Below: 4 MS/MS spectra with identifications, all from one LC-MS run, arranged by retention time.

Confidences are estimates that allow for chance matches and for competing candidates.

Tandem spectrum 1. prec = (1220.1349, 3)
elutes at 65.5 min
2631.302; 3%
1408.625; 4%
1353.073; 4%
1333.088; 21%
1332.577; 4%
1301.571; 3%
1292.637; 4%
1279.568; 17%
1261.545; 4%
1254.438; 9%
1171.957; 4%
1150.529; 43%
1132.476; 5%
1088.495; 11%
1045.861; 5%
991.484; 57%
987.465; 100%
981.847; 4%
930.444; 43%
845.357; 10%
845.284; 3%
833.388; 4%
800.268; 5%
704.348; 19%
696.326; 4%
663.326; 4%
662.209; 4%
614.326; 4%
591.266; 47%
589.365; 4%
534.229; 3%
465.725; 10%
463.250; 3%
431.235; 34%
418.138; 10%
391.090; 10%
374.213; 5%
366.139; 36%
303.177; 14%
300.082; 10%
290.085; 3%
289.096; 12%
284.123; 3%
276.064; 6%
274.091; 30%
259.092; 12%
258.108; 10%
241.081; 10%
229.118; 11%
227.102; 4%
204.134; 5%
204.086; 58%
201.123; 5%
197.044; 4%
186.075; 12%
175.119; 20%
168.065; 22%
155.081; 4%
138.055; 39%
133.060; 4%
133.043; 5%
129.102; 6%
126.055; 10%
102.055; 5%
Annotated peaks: 175.119 [y1 +R]; 303.177 [y2 +Q]; 374.213 [y3 +A]; 431.235 [y4 +G]; 591.266 [y5 +C[+57.0215]]; 704.348 [y6 +I]; 833.388 [y7 +E]; 930.444 [y8 +P]; 465.725 [y8^2]; 987.465 [y9 +G]; 1150.529 [y10 +Y]; 1279.568 [y11 +E]; 276.064 [b2 +DC[+57.0215]]; 391.090 [b3 +D]; 845.284 [b7]; 1045.861 [b19^2]; 1254.438 [b22^2 +C[+57.0215]QE]; 155.081 [PG internal]; 227.102 [PE internal]; 258.108 [QE internal]; 284.123 [GPE internal]; 289.096 [C[+57.0215]Q internal]; 418.138 [EC[+57.0215]Q internal]; 102.055 [E immonium]; 133.043 [C(cam) immonium]
Ranked matches:
- DC[+57.0215]DPGYHAGPEGTC[+57.0215]DDVDEC[+57.0215]QEYGPEIC[+57.0215]GAQR picked at isotope +1 - 90%
Chemical formula: C146H213N43O60S4
Share of listed intensity explained: 50%
Taxon: Homo sapiens

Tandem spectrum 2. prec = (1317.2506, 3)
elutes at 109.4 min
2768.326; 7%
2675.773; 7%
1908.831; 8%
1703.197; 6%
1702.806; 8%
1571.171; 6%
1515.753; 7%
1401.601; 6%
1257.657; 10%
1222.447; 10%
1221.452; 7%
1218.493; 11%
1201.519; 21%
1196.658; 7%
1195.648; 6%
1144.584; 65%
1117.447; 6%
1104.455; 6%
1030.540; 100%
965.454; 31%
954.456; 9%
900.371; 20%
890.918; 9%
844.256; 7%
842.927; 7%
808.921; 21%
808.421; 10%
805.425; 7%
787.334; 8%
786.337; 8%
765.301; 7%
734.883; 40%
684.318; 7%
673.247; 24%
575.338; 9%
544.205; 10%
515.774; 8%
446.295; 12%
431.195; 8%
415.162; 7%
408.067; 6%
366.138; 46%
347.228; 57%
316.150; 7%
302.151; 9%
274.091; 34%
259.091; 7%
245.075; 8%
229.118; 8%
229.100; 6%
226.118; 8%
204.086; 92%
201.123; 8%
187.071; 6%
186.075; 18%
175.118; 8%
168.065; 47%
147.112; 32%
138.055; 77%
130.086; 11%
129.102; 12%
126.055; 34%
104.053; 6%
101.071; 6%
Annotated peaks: 147.112 [y1 +K]; 347.228 [y3 +SI]; 446.295 [y4 +V]; 575.338 [y5 +E]; 805.425 [y7 +TE]; 1030.540 [y9 +PQ]; 515.774 [y9^2]; 1144.584 [y10 +N]; 1257.657 [y11 +I]; 1515.753 [y13 +EE]; 965.454 [y17^2]; 302.151 [b3 +MAV]; 431.195 [b4 +E]; 1104.455 [b11]; 1218.493 [b12 +N]; 129.102 [y1-18]; 130.086 [y1-17]; 316.150 [VES internal]; 415.162 [EPMG internal]; 544.205 [PMGEE internal]; 673.247 [PMGEEE internal]; 684.318 [PQTEEV internal]; 101.071 [Q immonium]; 104.053 [M immonium]
Ranked matches:
- MAVESPSDSAENGQQIMDEPMGEEEINPQTEEVSIK picked at isotope +1 - 90%
Chemical formula: C161H258N42O67S3
Share of listed intensity explained: 41%
Taxon: Homo sapiens

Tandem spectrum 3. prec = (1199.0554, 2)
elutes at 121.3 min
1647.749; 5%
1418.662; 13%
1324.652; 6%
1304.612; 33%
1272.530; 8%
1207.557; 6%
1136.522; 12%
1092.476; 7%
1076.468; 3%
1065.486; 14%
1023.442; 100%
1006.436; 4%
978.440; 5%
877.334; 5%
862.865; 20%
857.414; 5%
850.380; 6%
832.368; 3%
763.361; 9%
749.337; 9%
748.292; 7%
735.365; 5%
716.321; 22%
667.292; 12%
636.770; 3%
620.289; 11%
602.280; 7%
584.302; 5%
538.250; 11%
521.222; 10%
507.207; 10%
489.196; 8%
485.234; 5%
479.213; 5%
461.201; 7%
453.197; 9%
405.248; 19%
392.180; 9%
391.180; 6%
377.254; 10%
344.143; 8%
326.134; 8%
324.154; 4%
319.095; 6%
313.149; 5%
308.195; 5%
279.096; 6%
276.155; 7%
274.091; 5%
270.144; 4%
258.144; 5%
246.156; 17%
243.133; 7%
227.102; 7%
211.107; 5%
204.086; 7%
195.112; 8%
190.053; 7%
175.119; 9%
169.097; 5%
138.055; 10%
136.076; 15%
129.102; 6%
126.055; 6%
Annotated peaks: 276.155 [y2 +EK]; 391.180 [y3 +D]; 538.250 [y4 +F]; 667.292 [y5 +E]; 1023.442 [y8 +PC[+57.0215]V]; 1136.522 [y9 +L]; 1207.557 [y10 +A]; 1304.612 [y11 +P]; 1418.662 [y12 +N]; 1647.749 [y14 +TQ]; 344.143 [b3 +EVD]; 507.207 [b4 +Y]; 620.289 [b5 +L]; 749.337 [b6 +E]; 850.380 [b7 +T]; 978.440 [b8 +Q]; 1092.476 [b9 +N]; 129.102 [y1-18]; 258.144 [y2-18]; 521.222 [y4-17]; 211.107 [b2-18]; 326.134 [b3-18]; 489.196 [b4-18]; 602.280 [b5-18]; 832.368 [b7-18]; 479.213 [a4]; 169.097 [PA internal]; 243.133 [LE internal]; 279.096 [DY internal]; 392.180 [DYL internal]; 748.292 [PC[+57.0215]VEFD internal]; 136.076 [Y immonium]
Ranked matches:
- EVDYLETQNPALPC[+57.0215]VEFDEK picked at isotope +1 - 90%
Chemical formula: C105H158N24O38S
Share of listed intensity explained: 59%
Taxon: Homo sapiens

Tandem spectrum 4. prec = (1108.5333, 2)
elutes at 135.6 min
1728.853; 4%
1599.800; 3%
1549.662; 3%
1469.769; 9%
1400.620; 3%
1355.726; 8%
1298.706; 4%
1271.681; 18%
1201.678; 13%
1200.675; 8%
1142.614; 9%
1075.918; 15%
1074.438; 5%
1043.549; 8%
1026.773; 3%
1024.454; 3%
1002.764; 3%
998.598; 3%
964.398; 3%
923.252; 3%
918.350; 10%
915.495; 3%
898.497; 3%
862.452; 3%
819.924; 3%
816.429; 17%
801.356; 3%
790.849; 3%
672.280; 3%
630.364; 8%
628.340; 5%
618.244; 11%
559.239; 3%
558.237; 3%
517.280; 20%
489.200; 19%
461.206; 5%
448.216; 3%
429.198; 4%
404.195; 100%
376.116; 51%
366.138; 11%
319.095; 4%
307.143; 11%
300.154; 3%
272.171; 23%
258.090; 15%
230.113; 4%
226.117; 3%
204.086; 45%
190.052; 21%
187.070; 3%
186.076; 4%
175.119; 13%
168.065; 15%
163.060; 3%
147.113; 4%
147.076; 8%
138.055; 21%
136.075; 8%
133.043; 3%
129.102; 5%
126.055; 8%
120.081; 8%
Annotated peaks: 147.113 [y1 +K]; 307.143 [y2 +C[+57.0215]]; 404.195 [y3 +P]; 517.280 [y4 +L]; 630.364 [y5 +L]; 816.429 [y7 +GE]; 915.495 [y8 +V]; 1043.549 [y9 +Q]; 1142.614 [y10 +V]; 1298.706 [y12 +GV]; 1355.726 [y13 +G]; 1469.769 [y14 +N]; 190.052 [b1 +[+42.0106]-M[+15.9949]]; 319.095 [b2 +E]; 376.116 [b3 +G]; 489.200 [b4 +L]; 618.244 [b5 +E]; 918.350 [b8 +ENG]; 1074.438 [b10 +GV]; 129.102 [y1-18]; 461.206 [a4]; 187.070 [EG internal]; 258.090 [PC[+57.0215] internal]; 300.154 [EGL internal]; 429.198 [EGLE internal]; 133.043 [C(cam) immonium]
Ranked matches:
- [+42.0106]-M[+15.9949]EGLEENGGVVQVGELLPC[+57.0215]K - 99%
Chemical formula: C93H154N24O34S2
Share of listed intensity explained: 55%
Taxon: Homo sapiens

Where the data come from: The specimen is from Homo sapiens. Recorded for this sample: method: strong cation exchange fractionation; extract: strong cation exchange peptide fraction; fraction: SCX fraction 2. Proteolysis was carried out with trypsin. MS2 fragmentation method: HCD.